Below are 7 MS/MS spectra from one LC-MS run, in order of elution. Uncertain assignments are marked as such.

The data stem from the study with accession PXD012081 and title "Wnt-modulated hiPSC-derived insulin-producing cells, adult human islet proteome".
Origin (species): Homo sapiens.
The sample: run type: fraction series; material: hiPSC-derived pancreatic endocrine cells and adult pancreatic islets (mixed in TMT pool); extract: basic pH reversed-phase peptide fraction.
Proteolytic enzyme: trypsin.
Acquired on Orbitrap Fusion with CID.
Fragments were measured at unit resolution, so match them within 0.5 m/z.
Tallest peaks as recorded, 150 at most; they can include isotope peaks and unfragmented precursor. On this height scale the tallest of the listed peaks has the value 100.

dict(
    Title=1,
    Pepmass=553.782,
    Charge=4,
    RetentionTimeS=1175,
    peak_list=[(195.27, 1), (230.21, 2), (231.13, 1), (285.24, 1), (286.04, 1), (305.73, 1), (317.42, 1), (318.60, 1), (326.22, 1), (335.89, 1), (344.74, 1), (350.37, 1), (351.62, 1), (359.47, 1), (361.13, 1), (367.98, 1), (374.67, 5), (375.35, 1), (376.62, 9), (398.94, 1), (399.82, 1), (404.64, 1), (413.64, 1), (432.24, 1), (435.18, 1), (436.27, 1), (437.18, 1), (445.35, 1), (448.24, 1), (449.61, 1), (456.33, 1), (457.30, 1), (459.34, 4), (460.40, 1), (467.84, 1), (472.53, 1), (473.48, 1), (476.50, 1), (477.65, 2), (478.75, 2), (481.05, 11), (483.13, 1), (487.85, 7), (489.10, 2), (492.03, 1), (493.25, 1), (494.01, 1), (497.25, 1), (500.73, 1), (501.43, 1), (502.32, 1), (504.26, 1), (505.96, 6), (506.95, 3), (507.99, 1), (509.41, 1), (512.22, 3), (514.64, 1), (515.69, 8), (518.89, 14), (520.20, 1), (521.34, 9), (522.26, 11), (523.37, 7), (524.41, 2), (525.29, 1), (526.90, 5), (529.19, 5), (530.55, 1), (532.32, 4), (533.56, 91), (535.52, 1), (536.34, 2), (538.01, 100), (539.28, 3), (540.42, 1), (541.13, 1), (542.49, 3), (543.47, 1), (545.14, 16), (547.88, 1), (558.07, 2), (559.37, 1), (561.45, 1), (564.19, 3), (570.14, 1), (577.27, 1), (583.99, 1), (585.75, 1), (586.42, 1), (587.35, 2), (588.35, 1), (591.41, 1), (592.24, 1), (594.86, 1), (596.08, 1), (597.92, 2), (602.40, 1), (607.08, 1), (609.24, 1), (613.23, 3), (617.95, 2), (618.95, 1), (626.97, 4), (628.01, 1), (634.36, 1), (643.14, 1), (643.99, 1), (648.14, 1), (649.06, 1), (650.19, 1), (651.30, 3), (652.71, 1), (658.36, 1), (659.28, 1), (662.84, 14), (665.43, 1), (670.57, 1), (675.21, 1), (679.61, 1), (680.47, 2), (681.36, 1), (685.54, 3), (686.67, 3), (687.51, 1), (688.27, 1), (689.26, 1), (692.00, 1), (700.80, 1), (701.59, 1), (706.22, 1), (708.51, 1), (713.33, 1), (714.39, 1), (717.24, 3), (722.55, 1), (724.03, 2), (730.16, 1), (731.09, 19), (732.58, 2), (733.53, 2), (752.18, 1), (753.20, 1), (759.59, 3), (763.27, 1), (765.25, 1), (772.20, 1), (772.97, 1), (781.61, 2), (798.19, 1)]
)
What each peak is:
651.30 y3 +QM(+15.99)K(+229.16)
481.05 b7(2+)
731.09 b11(2+)
521.34 b12(3+) +T
376.62 y4(2+) or y1
Leading candidate: (+229.16)-SSTSRPDAYEHTQM(+15.99)K(+229.16) - 99%
Calculated monoisotopic mass: 2211.0996 Da
Bonds covered: 3 of 14
Protein: B-cell receptor-associated protein 29 (BCAP29, Q9UHQ4)
Residues: 82-96

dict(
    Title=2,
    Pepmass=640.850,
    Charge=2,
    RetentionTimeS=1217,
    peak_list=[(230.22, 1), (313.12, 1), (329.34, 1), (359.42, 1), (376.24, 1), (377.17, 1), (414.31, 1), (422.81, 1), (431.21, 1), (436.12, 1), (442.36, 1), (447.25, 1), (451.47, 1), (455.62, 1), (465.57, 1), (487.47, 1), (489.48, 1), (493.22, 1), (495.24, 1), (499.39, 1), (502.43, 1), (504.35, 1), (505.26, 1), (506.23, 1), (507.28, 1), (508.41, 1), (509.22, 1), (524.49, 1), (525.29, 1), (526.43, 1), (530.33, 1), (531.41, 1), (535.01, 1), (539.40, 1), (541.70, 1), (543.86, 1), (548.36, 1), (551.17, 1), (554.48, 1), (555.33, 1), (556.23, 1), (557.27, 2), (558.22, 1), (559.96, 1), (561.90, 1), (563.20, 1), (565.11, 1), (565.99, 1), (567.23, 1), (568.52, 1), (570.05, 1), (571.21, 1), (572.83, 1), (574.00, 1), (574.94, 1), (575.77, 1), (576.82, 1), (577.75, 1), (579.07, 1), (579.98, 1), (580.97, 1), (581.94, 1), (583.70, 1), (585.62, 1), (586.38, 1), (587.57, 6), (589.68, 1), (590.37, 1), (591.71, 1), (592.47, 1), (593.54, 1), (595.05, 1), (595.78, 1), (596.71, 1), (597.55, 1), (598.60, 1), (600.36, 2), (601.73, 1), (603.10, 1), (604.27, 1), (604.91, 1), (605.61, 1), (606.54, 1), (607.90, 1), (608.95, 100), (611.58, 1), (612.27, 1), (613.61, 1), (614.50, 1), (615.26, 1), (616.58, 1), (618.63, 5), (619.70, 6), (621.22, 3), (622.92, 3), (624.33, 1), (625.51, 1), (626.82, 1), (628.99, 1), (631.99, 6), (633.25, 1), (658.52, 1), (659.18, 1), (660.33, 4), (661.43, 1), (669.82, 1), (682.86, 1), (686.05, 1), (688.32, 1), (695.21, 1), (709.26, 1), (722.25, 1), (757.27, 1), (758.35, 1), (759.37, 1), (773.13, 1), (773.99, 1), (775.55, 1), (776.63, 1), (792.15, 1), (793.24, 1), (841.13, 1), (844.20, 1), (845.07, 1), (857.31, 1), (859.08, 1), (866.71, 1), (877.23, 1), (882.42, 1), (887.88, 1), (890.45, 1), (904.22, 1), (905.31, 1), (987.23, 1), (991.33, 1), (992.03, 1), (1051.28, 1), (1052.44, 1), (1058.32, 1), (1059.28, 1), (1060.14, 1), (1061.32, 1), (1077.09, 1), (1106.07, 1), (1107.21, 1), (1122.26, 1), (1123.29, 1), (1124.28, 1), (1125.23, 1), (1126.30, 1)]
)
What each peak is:
621.22 b3 +(+229.16)-M(+15.99)ED
631.99 precursor-H2O(2+)
Leading candidate: (+229.16)-M(+15.99)EDGNIK(+229.16) - 60%

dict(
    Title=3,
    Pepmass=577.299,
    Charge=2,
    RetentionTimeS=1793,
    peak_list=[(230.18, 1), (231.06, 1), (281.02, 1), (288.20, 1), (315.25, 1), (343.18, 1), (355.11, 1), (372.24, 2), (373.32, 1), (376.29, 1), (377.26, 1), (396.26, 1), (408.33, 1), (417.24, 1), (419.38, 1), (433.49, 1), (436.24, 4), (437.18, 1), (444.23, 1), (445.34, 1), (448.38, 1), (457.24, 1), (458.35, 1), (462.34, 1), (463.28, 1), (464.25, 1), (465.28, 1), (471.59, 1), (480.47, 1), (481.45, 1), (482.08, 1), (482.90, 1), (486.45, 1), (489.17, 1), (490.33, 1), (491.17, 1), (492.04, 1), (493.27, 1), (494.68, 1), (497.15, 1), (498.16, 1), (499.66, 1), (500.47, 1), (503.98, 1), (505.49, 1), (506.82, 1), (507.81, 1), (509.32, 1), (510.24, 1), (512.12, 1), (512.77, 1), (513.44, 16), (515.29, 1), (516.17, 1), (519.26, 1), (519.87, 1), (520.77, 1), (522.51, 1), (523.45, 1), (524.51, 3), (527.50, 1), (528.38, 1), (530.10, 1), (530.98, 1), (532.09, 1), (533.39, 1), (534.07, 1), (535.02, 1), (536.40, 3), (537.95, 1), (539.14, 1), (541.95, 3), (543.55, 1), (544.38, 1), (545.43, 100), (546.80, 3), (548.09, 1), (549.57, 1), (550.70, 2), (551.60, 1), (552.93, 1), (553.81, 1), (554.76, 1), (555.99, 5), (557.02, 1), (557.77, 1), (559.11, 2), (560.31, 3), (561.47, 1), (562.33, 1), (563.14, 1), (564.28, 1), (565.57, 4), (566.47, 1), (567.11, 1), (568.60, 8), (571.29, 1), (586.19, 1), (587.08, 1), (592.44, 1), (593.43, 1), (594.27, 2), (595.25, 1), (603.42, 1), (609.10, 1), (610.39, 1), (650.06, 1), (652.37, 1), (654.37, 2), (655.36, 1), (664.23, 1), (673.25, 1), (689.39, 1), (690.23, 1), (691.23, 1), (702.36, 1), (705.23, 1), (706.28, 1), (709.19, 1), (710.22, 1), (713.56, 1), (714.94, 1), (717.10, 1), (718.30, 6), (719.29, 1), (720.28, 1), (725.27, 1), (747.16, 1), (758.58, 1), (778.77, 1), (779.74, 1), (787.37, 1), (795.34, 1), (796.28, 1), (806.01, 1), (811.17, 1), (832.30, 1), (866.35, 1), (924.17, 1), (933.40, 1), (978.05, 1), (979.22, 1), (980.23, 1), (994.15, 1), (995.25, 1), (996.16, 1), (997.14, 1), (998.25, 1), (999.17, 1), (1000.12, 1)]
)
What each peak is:
436.24 y3 +NM(+15.99)R
718.30 b4
437.18 y3 13C
719.29 b4 13C
Leading candidate: (+229.16)-IM(+15.99)LDNM(+15.99)R - 60%

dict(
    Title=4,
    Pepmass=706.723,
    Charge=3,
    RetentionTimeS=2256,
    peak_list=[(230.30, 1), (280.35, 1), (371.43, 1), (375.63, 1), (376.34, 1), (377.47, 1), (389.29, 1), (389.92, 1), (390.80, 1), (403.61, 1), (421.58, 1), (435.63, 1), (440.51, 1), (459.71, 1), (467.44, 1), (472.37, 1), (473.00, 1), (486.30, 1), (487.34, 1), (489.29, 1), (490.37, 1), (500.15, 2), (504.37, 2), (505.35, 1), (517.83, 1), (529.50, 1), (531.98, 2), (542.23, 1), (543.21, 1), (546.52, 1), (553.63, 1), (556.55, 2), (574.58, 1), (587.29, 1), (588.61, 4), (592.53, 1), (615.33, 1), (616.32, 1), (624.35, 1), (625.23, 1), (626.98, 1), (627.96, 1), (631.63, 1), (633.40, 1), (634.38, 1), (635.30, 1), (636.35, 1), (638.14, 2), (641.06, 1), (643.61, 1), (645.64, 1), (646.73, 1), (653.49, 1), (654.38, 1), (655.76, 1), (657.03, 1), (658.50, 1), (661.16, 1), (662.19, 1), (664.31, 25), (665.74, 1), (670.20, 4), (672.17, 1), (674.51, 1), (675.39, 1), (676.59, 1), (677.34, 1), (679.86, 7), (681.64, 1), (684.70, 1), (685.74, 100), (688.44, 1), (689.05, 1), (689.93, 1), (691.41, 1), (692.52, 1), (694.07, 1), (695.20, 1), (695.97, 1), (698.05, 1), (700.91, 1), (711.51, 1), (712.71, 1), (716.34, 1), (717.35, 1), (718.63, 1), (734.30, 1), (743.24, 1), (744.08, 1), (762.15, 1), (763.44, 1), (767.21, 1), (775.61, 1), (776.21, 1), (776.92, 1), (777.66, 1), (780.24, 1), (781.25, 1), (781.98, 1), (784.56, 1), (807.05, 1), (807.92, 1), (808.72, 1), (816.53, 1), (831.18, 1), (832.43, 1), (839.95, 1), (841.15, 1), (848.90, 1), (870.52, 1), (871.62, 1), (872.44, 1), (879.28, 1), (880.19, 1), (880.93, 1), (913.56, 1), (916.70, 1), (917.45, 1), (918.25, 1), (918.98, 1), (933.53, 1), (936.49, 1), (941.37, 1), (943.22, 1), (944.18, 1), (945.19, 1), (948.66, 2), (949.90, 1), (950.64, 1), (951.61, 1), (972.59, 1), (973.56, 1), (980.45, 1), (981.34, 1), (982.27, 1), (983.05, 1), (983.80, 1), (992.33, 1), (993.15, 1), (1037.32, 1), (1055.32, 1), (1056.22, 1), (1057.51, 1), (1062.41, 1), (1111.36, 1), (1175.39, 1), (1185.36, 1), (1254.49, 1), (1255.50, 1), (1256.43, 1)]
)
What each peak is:
531.98 b5(2+)
588.61 b6(2+) +L
670.20 b7(2+) +Y
Leading candidate: (+229.16)-K(+229.16)M(+15.99)AQELYM(+15.99)EQK(+229.16) - 90%
Calculated monoisotopic mass: 2117.1469 Da
Bonds covered: 3 of 10
Protein: Eukaryotic translation initiation factor 3 subunit B (EIF3B, P55884)
Residues: 762-772

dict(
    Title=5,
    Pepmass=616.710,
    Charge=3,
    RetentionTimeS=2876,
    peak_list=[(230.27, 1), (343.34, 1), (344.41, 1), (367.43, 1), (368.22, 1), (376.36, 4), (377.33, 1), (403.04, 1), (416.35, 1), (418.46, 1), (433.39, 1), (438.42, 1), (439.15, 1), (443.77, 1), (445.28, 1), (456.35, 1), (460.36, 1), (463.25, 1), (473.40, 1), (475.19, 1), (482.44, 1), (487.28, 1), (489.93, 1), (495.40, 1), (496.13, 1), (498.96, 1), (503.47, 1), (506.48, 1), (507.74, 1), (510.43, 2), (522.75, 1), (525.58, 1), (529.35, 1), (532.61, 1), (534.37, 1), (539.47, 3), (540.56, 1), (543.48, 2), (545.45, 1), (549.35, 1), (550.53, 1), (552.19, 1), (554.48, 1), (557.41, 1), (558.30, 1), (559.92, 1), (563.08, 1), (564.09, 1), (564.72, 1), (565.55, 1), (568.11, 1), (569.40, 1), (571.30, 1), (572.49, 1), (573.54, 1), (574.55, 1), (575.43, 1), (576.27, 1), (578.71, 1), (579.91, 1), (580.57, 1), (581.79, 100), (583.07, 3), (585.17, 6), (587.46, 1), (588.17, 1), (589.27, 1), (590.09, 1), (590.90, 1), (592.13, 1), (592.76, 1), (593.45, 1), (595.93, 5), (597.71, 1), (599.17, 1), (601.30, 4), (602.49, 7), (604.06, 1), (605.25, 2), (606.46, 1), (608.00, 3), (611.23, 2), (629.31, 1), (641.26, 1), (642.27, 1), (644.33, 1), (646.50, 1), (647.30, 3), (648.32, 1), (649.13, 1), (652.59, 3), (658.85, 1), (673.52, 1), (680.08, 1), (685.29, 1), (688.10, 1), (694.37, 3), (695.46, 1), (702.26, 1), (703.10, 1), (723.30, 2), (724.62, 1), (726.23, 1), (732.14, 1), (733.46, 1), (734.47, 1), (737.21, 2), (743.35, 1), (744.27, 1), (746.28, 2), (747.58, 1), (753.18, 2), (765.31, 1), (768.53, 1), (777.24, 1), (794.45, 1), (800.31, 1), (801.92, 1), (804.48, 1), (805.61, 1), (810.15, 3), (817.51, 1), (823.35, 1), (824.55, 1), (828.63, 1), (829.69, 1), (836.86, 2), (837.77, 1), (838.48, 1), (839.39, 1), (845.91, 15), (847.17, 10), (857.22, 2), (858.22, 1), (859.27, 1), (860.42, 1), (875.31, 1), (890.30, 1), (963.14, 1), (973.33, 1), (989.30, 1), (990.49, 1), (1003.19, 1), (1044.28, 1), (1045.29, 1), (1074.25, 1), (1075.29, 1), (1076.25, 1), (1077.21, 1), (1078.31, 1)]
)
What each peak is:
376.36 y1 +K(+229.16)
601.30 y7(2+)
647.30 b4
737.21 b10(2+)
377.33 y1 13C
648.32 b4 13C
Leading candidate: (+229.16)-NTSDVINAAK(+229.16)K(+229.16) - 90%
Calculated monoisotopic mass: 1847.1085 Da
Bonds covered: 2 of 10
Protein: Catenin alpha-2 (CTNNA2, P26232)
Residues: 737-747

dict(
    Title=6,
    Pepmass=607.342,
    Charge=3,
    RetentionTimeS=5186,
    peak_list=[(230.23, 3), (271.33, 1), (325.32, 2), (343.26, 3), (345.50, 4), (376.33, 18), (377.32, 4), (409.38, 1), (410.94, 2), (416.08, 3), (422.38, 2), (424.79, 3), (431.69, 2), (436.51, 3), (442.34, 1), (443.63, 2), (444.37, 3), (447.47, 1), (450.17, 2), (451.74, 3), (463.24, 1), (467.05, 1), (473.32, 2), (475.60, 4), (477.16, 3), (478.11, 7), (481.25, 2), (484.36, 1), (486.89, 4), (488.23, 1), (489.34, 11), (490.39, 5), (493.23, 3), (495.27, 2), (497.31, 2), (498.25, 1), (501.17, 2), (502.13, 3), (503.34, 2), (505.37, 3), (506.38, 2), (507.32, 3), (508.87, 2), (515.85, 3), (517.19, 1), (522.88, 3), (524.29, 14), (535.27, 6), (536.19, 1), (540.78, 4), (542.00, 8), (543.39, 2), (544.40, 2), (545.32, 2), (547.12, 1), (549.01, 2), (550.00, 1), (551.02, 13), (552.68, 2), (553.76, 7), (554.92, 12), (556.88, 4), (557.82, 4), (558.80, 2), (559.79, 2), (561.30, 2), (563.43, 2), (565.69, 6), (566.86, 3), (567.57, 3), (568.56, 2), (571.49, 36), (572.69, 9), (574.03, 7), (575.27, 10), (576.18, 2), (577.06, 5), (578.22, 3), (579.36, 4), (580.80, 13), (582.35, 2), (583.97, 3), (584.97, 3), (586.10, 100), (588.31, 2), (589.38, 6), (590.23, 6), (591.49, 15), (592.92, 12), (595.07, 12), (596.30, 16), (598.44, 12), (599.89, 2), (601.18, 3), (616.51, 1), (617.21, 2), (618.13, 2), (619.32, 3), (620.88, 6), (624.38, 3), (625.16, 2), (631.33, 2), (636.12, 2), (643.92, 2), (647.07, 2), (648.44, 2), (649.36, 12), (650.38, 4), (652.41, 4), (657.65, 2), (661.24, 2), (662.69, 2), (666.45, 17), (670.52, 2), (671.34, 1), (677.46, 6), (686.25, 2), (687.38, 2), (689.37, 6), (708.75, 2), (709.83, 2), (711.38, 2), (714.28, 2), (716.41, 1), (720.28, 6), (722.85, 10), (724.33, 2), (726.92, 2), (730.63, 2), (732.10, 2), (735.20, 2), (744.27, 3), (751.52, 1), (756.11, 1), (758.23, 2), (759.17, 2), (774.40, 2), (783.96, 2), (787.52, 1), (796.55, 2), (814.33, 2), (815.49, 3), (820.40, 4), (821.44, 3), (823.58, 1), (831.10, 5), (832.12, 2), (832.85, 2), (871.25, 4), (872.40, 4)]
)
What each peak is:
376.33 y1 +K(+229.16)
489.34 y2 +L
649.36 y3 +C(+57.02)
595.07 b3 +(+229.16)-HLD
551.02 b7(2+)
586.10 b8(2+) +A
666.45 b9(2+) +C(+57.02)
722.85 b10(2+) +L
542.00 b7-H2O(2+)
377.32 y1 13C
490.39 y2 13C
650.38 y3 13C
Leading candidate: (+229.16)-HLDYITQAC(+57.02)LK(+229.16) - 99%
Calculated monoisotopic mass: 1819.0068 Da
Bonds covered: 5 of 10
Protein: Bromodomain adjacent to zinc finger domain protein 2B (BAZ2B, Q9UIF8)
Residues: 1751-1761

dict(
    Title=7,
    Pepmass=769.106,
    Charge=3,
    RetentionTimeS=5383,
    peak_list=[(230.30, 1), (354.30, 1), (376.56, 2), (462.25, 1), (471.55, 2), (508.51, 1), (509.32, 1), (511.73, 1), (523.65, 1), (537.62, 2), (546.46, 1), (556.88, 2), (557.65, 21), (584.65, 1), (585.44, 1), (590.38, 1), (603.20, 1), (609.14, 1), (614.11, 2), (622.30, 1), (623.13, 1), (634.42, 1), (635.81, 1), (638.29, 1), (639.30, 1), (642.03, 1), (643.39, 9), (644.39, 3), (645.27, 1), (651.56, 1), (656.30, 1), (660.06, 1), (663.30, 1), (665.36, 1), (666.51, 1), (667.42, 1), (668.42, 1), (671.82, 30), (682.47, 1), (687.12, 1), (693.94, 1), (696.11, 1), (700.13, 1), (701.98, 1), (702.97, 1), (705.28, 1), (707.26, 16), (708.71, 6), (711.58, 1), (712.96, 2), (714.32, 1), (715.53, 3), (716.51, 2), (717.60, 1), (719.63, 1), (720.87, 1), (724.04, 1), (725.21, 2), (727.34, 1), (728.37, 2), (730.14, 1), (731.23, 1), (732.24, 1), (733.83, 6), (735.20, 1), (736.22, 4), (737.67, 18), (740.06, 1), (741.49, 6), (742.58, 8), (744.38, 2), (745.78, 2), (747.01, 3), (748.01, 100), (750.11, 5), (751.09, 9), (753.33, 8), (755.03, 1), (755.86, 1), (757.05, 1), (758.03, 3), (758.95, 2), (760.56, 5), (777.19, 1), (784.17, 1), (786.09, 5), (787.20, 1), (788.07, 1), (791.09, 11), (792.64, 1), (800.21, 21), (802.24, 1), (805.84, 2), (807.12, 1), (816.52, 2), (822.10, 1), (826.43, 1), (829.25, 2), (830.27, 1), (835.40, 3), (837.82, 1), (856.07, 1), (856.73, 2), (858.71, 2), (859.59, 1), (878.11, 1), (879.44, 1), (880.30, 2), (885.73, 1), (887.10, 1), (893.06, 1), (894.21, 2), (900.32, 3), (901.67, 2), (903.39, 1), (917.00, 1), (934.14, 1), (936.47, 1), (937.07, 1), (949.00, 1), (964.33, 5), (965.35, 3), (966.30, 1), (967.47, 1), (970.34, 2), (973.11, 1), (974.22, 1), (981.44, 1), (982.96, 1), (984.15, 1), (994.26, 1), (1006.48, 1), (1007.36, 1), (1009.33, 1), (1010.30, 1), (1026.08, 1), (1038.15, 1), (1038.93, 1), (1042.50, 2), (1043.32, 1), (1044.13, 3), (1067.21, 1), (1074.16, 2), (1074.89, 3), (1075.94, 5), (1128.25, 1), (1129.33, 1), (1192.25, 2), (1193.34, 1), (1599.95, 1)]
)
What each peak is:
557.65 b7(2+)
671.82 b9(2+) +LD
800.21 b12(2+) +ASV
741.49 b11-H2O(2+)
791.09 b12-H2O(2+)
707.26 y4 or b10(2+)
Leading candidate: (+229.16)-GPSLK(+229.16)GDLDASVPSM(+15.99)K(+229.16) - 90%
Calculated monoisotopic mass: 2304.2968 Da
Bonds covered: 3 of 15
Protein: Neuroblast differentiation-associated protein AHNAK (AHNAK, Q09666)
Residues: 5308-5323